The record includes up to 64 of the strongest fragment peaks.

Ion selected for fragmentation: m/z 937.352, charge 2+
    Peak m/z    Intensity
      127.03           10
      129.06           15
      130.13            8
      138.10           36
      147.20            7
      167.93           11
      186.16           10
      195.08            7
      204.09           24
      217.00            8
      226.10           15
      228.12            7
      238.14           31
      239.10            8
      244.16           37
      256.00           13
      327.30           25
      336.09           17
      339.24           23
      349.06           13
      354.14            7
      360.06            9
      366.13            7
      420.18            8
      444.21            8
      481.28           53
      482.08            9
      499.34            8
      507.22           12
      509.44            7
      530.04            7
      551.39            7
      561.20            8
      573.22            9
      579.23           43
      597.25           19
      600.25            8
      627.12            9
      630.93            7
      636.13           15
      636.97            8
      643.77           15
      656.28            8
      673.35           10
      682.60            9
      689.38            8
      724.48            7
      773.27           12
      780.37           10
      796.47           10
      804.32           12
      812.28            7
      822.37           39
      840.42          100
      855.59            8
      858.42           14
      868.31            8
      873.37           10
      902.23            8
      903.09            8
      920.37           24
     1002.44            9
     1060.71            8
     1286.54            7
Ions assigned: 147.20 y1 +K, 349.06 y3 +SD, 420.18 y4 +A, 507.22 y5 +S, 636.13 y6 +E, 773.27 y7 +H, 873.37 b8, 1002.44 b9 +E, 129.06 y1-H2O, 1286.54 y12-H3PO4, 643.77 y12-H3PO4++, 127.03 b2-H2O, 256.00 b3-H2O, 573.22 b6-H3PO4
Potential peptides:
1. GSETDT[Phospho]DSEVHESASDK, about even, 50%
2. GSETDTDS[Phospho]EVHESASDK, less likely, 30%
3. GS[Phospho]ETDTDSEVHESASDK, less likely, 15%
The site of the modification is ambiguous.
From protein: Protein PRRC2C (Prrc2c, Q3TLH4)

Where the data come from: Organism of origin: Mus musculus. The experiment used Orbitrap Fusion Lumos as its mass spectrometer. Fragment m/z values are accurate only to about 0.5.